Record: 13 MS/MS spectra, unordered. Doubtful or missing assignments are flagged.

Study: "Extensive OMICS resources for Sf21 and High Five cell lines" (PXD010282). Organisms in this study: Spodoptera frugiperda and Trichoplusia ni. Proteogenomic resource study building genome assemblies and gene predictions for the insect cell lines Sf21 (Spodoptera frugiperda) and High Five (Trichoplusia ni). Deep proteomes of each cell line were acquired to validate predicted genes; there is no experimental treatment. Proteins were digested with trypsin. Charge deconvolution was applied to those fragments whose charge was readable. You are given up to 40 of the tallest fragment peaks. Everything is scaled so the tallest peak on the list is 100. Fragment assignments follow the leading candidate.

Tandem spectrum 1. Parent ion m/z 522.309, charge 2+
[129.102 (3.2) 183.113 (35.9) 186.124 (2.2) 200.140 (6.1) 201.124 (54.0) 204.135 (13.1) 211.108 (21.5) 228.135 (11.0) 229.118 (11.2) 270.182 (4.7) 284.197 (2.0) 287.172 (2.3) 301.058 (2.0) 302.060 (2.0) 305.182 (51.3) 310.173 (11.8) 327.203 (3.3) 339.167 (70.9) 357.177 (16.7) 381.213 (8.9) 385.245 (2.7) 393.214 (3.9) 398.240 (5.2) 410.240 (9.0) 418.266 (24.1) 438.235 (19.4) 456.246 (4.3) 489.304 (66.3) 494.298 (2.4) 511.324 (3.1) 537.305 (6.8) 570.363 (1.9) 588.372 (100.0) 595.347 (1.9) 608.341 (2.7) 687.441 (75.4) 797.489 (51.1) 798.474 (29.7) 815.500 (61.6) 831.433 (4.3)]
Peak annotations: 204.135 [y2], 305.182 [y3], 418.266 [y4], 489.304 [y5], 588.372 [y6], 687.441 [y7], 815.500 [y8], 229.118 [b2], 357.177 [b3], 456.246 [b4], 129.102 [y1-H2O], 186.124 [y2-H2O], 287.172 [y3-H2O], 570.363 [y6-H2O], 797.489 [y8-H2O], 798.474 [y8-NH3], 211.108 [b2-H2O], 339.167 [b3-H2O], 438.235 [b4-H2O], 537.305 [b5-H2O], 608.341 [b6-H2O], 201.124 [a2], 200.140 [int VQ-CO], 228.135 [int VQ], 270.182 [int VVA], 284.197 [int VAI], 327.203 [int VQV], 385.245 [int VAIT], 398.240 [int QVVA]
Top hit: EVQVVAITGK, high, 99%
Calculated mass: 1042.6023 Da; Explained intensity: 89%; Precursor neutral mass: 1042.603 Da; Stretches of unproven order: E1-V2, G9-K10

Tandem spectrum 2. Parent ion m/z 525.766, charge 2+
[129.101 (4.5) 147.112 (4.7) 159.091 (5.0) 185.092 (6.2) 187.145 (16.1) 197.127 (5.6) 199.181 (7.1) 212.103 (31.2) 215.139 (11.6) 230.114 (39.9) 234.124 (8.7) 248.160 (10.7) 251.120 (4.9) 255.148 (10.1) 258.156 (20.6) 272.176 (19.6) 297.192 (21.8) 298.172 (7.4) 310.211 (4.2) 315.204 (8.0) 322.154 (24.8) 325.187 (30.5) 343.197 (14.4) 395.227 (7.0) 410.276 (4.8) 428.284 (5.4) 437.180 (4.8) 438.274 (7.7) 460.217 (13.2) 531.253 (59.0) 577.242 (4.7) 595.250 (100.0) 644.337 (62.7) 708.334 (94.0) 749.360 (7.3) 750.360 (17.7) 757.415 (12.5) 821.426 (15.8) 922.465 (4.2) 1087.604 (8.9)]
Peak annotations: 322.154 [y2], 437.180 [y3], 595.250 [y5], 708.334 [y6], 922.465 [y8], 230.114 [b3], 343.197 [b4], 258.156 [y2-CH4SO], 460.217 [y4-CH4SO], 531.253 [y5-CH4SO], 577.242 [y5-H2O], 644.337 [y6-CH4SO], 757.415 [y7-CH4SO], 212.103 [b3-H2O], 325.187 [b4-H2O], 438.274 [b5-H2O], 315.204 [a4], 187.145 [int TL-CO], 197.127 [int TL-H2O], 215.139 [int TL]
Top hit: GATLLASDM(+15.99)R, high, 99%
Calculated mass: 1049.5175 Da; Explained intensity: 76%; From protein: Protein nessun dorma (LOC113493434, A0A7E5VFZ7); Residues: 333-342; Protein's organism: Trichoplusia ni; Precursor neutral mass: 1049.517 Da; Stretches of unproven order: G1-A2, A6-S7, M9-R10

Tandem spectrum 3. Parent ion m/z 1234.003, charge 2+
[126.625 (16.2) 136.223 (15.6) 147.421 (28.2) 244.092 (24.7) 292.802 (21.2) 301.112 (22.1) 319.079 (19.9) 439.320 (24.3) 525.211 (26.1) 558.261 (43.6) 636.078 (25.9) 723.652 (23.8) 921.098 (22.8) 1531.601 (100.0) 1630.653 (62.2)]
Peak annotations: 558.261 [y5], 1630.653 [y14], 244.092 [b2], 301.112 [b3]
Top hit: NEGYMELVDNDYDTYSPGNDR, fairly high, 90%
Calculated mass: 2465.9918 Da; Explained intensity: 32%; From protein: F-actin monooxygenase (LOC113503945, A0A7E5WP12); Residues: 1776-1796; Protein's organism: Trichoplusia ni; Precursor neutral mass: 2465.991 Da; Stretches of unproven order: N1-E2, Y4-L7, V8-S16, P17-R21

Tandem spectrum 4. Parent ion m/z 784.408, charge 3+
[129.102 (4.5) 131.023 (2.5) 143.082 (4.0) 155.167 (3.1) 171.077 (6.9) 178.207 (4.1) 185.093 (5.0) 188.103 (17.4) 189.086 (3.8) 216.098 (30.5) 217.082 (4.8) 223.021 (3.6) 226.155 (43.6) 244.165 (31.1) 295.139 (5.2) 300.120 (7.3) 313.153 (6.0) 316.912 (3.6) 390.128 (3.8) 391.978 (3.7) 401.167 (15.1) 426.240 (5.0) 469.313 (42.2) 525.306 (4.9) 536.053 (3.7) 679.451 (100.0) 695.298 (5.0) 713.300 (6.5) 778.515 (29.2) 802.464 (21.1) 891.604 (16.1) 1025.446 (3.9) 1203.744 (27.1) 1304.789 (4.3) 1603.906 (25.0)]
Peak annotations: 244.165 [y2], 469.313 [y4], 679.451 [y6], 778.515 [y7], 891.604 [y8], 1203.744 [y11], 1304.789 [y12], 1603.906 [y15], 802.464 [y15(2+)], 216.098 [b2], 129.102 [y1-H2O], 226.155 [y2-H2O], 300.120 [b3-NH3], 188.103 [a2], 171.077 [int TS-H2O], 185.093 [int PS], 189.086 [int TS], 217.082 [int SE], 295.139 [int NTP-H2O], 313.153 [int NTP], 401.167 [int TPSD], 525.306 [int PSQIV]
Top hit: NTTSENTPSDTPSQIVPLPKPK, fairly high, 90%
Calculated mass: 2350.2016 Da; Explained intensity: 90%; From protein: Coiled-coil domain-containing protein 12 (LOC113500480, A0A7E5WA72); Residues: 31-52; Protein's organism: Trichoplusia ni; Precursor neutral mass: 2350.202 Da; Stretches of unproven order: N1-T2, T3-T7, P8-D10, P12-Q14, P17-L18, P19-K20, P21-K22

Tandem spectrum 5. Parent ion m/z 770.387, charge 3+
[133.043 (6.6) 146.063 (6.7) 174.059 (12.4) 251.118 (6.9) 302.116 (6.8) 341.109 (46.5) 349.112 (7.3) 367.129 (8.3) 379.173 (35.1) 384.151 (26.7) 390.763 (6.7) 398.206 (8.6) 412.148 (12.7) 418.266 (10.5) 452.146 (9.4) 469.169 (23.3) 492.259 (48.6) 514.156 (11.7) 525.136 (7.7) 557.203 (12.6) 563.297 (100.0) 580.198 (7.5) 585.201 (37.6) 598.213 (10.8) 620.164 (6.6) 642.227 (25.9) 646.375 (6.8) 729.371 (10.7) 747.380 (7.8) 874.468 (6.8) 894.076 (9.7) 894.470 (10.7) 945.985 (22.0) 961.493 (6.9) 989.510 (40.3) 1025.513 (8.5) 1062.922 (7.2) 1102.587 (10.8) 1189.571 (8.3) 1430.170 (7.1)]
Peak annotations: 418.266 [y4], 646.375 [y6], 989.510 [y9], 1102.587 [y10], 251.118 [b2], 379.173 [b3], 492.259 [b4], 563.297 [b5], 747.380 [b7], 729.371 [b7-H2O], 398.206 [int PSVN], 133.043 [immonium C(cam)]
Top hit: (+42.01)-AHQLAPSVNC(+57.02)SLDDIDLSALK, fairly high, 90%
Calculated mass: 2308.1369 Da; Explained intensity: 44%; Precursor neutral mass: 2308.139 Da; Stretches of unproven order: A1-H2, P6-S7, V8-S11, D13-I15, D16-L17, S18-K21

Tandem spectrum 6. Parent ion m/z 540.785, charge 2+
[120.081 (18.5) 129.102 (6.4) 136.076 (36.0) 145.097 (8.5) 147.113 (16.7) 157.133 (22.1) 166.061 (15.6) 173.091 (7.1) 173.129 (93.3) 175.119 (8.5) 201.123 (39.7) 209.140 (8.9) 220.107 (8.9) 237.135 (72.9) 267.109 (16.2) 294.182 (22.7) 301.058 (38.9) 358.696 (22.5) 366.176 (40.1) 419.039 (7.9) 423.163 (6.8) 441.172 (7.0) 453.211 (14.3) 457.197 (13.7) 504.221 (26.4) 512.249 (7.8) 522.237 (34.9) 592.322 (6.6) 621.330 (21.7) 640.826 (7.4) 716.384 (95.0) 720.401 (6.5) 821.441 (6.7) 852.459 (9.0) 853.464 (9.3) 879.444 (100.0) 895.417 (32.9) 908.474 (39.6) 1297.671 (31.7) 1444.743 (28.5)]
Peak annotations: 147.113 [y1], 621.330 [y5], 720.401 [y6], 821.441 [y7], 908.474 [y8], 173.091 [b2], 129.102 [y1-H2O], 145.097 [a2]
Top hit: ATSTVTEIMK, fairly high, 90%
Calculated mass: 1079.5533 Da; Explained intensity: 11%; From protein: LOW QUALITY PROTEIN: zinc finger protein 800-like (LOC113506418, A0A7E5WXN9); Residues: 114-123; Protein's organism: Trichoplusia ni; Precursor neutral mass: 1079.555 Da; Stretches of unproven order: A1-T2, T6-M9

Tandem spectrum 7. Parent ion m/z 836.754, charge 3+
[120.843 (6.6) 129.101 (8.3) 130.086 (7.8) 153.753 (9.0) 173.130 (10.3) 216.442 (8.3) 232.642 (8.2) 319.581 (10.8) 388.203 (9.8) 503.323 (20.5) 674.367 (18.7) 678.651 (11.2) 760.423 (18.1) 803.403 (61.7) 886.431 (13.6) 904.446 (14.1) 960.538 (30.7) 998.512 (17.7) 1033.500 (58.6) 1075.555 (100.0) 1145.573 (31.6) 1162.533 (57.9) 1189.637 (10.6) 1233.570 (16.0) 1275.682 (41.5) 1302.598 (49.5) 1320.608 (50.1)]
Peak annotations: 503.323 [y4], 760.423 [y6], 960.538 [y8], 1075.555 [y9], 1275.682 [y11], 674.367 [b5], 803.403 [b6], 904.446 [b7], 1033.500 [b8], 1162.533 [b9], 1233.570 [b10], 1320.608 [b11], 129.101 [y1-H2O], 130.086 [y1-NH3], 886.431 [b7-H2O], 1302.598 [b11-H2O]
Top hit: FREQLETEEASIDSLEQKLDK, high, 99%
Calculated mass: 2507.2391 Da; Explained intensity: 81%; Precursor neutral mass: 2507.240 Da; Stretches of unproven order: F1-L5, S14-L15, E16-Q17, K18-K21

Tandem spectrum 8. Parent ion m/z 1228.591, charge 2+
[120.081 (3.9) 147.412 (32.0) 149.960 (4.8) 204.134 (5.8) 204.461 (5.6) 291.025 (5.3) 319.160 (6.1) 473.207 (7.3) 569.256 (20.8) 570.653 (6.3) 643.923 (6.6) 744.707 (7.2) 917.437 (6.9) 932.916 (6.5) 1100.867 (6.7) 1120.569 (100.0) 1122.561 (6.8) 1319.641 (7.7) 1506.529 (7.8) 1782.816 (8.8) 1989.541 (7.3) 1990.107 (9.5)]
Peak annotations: 204.134 [y2], 319.160 [y3], 569.256 [y5], 1120.569 [y10], 1319.641 [y12], 473.207 [b5-H2O], 120.081 [immonium F]
Top hit: FTNAGIAADEFAQPNLNLSYDGK, low, 60%
Precursor neutral mass: 2455.167 Da

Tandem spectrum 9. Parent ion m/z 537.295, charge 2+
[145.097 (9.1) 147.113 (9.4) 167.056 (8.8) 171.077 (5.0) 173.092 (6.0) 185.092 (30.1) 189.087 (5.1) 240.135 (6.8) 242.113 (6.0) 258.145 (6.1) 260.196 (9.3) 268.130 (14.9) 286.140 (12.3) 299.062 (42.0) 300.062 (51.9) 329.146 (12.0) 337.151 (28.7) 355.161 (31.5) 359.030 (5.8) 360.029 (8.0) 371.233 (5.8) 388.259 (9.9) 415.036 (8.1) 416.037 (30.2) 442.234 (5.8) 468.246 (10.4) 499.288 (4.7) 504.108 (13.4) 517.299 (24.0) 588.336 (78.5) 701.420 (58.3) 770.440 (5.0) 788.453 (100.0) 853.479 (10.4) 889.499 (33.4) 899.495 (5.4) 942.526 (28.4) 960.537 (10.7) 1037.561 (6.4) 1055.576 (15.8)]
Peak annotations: 147.113 [y1], 260.196 [y2], 388.259 [y3], 517.299 [y4], 588.336 [y5], 701.420 [y6], 788.453 [y7], 889.499 [y8], 960.537 [y9], 185.092 [b2], 286.140 [b3], 371.233 [y3-NH3], 499.288 [y4-H2O], 770.440 [y7-H2O], 942.526 [y9-H2O], 268.130 [b3-H2O], 355.161 [b4-H2O], 468.246 [b5-H2O], 258.145 [a3], 145.097 [int AT-CO], 171.077 [int TS-H2O], 173.092 [int AT], 189.087 [int TS], 329.146 [int AEQ], 442.234 [int LAEQ]
Top hit: (+42.01)-AATSLAEQLK, high, 99%
Calculated mass: 1072.5764 Da; Explained intensity: 68%; From protein: HEAT repeat-containing protein 1 (LOC113501109, A0A7E5WB88); Residues: 2-11; Protein's organism: Trichoplusia ni; Precursor neutral mass: 1072.575 Da; Stretches of unproven order: none

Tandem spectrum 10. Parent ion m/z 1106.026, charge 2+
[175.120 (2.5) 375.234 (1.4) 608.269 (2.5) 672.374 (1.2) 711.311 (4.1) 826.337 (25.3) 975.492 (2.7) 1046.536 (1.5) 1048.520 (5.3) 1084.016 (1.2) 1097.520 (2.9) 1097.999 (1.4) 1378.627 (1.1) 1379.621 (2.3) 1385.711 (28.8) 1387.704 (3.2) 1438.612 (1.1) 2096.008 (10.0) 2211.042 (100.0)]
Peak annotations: 175.120 [y1], 375.234 [y3], 672.374 [y6], 975.492 [y9], 1046.536 [y10], 1385.711 [y13], 2096.008 [y18], 1048.520 [y18(2+)], 711.311 [b5], 826.337 [b6], 1438.612 [b12], 1097.520 [precursor-NH3(2+)], 2211.042 [precursor]
Top hit: DFYREDPEIAAMTPAEVTR, high, 99%
Calculated mass: 2210.0314 Da; Explained intensity: 94%; From protein: RNA helicase (LOC113499171, A0A7E5W479); Residues: 208-226; Protein's organism: Trichoplusia ni; Precursor neutral mass: 2210.037 Da; Stretches of unproven order: F2-E5, P7-I9, A11-M12, P14-E16, V17-T18

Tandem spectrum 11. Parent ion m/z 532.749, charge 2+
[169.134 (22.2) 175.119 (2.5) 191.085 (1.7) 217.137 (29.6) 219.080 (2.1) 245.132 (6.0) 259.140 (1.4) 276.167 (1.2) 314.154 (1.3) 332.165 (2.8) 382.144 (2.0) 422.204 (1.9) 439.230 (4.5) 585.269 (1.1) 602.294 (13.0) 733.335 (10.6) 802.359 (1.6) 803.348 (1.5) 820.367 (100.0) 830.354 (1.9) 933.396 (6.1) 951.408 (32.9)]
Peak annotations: 175.119 [y1], 276.167 [y2], 439.230 [y3], 602.294 [y4], 733.335 [y5], 820.367 [y6], 951.408 [y7], 245.132 [b2], 332.165 [b3], 259.140 [y2-NH3], 422.204 [y3-NH3], 585.269 [y4-NH3], 802.359 [y6-H2O], 803.348 [y6-NH3], 933.396 [y7-H2O], 314.154 [b3-H2O], 217.137 [a2], 191.085 [int MS-CO], 219.080 [int MS], 382.144 [int SMY]
Top hit: IMSMYYTR, high, 99%
Calculated mass: 1063.4831 Da; Explained intensity: 90%; Precursor neutral mass: 1063.483 Da; Stretches of unproven order: none

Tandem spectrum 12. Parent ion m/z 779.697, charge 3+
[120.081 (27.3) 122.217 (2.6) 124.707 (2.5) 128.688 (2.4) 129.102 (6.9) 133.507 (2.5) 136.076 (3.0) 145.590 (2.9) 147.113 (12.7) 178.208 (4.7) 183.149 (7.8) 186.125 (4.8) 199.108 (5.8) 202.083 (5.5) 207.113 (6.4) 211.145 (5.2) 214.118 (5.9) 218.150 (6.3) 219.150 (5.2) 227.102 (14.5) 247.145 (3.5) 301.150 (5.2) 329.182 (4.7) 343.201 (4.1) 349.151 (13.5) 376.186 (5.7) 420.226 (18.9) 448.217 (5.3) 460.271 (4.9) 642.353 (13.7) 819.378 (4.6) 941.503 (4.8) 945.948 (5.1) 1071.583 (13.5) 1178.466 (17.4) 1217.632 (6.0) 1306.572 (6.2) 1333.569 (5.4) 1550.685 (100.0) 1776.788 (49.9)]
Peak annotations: 147.113 [y1], 218.150 [y2], 460.271 [y4], 819.378 [y7], 1178.466 [y10], 1306.572 [y11], 1550.685 [y13], 1776.788 [y15], 349.151 [b3], 448.217 [b4], 129.102 [y1-H2O], 329.182 [y3-H2O], 207.113 [a2], 420.226 [a4], 183.149 [int IP-CO], 186.125 [int NV-CO], 199.108 [int PE-CO], 202.083 [int SN], 211.145 [int IP], 214.118 [int NV], 227.102 [int PE], 301.150 [int SNV], 120.081 [immonium F]
Top hit: FSNVIPEPFKDEDDEDIEAK, high, 99%
Calculated mass: 2336.0696 Da; Explained intensity: 80%; From protein: 25S rRNA (Cytosine-C(5))-methyltransferase nop2 (LOC113505801, A0A7E5WUC3); Residues: 625-644; Protein's organism: Trichoplusia ni; Precursor neutral mass: 2336.069 Da; Stretches of unproven order: F1-N3, P6-E7, P8-F9, D11-D13, D14-D16, I17-E18

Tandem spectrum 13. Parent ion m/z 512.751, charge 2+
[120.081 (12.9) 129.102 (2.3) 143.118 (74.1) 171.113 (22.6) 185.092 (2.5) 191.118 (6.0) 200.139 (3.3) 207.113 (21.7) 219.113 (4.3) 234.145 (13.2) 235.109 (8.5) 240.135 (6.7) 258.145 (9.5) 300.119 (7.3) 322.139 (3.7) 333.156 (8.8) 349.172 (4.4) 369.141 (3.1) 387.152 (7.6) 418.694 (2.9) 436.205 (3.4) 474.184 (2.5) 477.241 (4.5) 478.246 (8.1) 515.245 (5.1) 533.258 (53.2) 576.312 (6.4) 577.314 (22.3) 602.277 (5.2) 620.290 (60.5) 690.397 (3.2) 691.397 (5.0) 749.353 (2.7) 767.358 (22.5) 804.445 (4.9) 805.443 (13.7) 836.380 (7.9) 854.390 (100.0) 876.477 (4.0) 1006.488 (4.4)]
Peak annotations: 234.145 [y2], 349.172 [y3], 436.205 [y4], 533.258 [y5], 620.290 [y6], 767.358 [y7], 854.390 [y8], 171.113 [b2], 258.145 [b3], 129.102 [y1-H2O], 515.245 [y5-H2O], 602.277 [y6-H2O], 749.353 [y7-H2O], 836.380 [y8-H2O], 418.694 [y8-H2O(2+)], 240.135 [b3-H2O], 143.118 [a2], 185.092 [int SP], 207.113 [int SF-CO], 235.109 [int SF], 300.119 [int PSD], 322.139 [int SFS], 387.152 [int SPSD], 120.081 [immonium F]
Top hit: GISFSPSDSK, high, 99%
Calculated mass: 1023.4873 Da; Explained intensity: 81%; Precursor neutral mass: 1023.487 Da; Stretches of unproven order: G1-I2, S9-K10